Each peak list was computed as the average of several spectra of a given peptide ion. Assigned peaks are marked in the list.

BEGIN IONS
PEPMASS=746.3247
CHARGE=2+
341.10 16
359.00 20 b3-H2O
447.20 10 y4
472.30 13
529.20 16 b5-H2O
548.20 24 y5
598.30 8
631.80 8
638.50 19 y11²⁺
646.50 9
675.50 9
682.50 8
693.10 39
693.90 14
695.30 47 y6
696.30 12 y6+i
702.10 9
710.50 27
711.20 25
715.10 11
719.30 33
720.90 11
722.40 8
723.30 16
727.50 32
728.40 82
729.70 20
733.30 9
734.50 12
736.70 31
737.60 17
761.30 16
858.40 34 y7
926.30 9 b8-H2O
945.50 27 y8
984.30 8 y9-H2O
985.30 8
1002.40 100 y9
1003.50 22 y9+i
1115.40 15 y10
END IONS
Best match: ESC[Carbamidomethyl]IGSYFTNEGK
Probability: 99%
Mods: carbamidomethylation on C3
Elemental formula: C63H94N16O24S
Monoisotopic mass: 1490.6348 Da
Share of listed intensity explained: 42%
Bond coverage: 8 of 12

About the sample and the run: Sampled organism(s): Schizosaccharomyces pombe. The fragmentation method was CID. Fragment masses are of low resolution, good to about 0.5 m/z.